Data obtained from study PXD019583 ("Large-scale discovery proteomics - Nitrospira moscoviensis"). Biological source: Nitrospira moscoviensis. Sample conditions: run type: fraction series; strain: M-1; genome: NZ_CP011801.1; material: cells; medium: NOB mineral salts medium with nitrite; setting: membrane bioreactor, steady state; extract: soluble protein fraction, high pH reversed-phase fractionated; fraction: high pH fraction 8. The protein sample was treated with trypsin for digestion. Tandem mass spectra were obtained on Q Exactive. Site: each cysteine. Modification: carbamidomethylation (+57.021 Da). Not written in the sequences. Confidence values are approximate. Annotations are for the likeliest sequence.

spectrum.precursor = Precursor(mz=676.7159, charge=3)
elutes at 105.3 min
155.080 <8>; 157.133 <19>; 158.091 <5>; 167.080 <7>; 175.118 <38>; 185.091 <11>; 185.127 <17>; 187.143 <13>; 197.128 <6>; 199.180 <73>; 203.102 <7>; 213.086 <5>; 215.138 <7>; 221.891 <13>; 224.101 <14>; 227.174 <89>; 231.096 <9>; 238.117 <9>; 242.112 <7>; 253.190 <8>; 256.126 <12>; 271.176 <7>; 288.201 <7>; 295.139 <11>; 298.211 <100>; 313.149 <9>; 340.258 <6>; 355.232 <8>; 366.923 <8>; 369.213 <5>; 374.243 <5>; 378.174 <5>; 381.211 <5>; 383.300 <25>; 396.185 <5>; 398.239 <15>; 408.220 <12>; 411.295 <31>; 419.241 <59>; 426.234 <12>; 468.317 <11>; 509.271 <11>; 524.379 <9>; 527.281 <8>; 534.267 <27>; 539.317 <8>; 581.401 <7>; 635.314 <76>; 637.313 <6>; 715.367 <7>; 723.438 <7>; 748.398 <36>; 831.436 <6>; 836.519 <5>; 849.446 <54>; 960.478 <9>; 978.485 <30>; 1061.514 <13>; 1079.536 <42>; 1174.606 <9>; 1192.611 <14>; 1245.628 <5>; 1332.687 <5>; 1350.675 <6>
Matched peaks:
- y1 +R, 175.12
- y2 +L, 288.20
- y3 +M, 419.24
- y4 +D, 534.27
- y5 +T, 635.31
- y6 +L, 748.40
- y7 +T, 849.45
- y8 +E, 978.49
- y9 +T, 1079.54
- y10 +L, 1192.61
- y12 +SA, 1350.68
- b2 +LL, 227.17
- b3 +A, 298.21
- b4 +I, 411.30
- b5 +I, 524.38
- b6 +G, 581.40
- b9 +PSA, 836.52
- y1-NH3, 158.09
- y2-NH3, 271.18
- y7-H2O, 831.44
- y8-H2O, 960.48
- y10-H2O, 1174.61
- y12-H2O, 1332.69
- y13-H2O(2+), 715.37
- a2, 199.18
- a4, 383.30
- internal GP, 155.08
- internal LA-CO, 157.13
- internal PS-H2O, 167.08
- internal PS, 185.09
- internal LA, 185.13
- internal LT-CO, 187.14
- internal LT-H2O, 197.13
- internal TE-CO, 203.10
- internal TE-H2O, 213.09
- internal LT, 215.14
- internal GPS-H2O, 224.10
- internal TE, 231.10
- internal PSA-H2O, 238.12
- internal GPS, 242.11
- internal PSA, 256.13
- internal GPSA, 313.15
- internal AIIG, 355.23
- internal PSAL, 369.21
First choice: LLAIIGPSALTETLTDMLR
Conf.: almost certain
Modifications: none
Molecular formula: C90H158N22O28S
Monoisotopic mass: 2027.1337 Da
Cleavages seen: 16 of 18
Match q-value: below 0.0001
Protein: Nitrogen regulatory protein P-II (NITMOv2_2972, A0A0K2GFK0)
Location: 9-27
Measured neutral mass: 2027.126 Da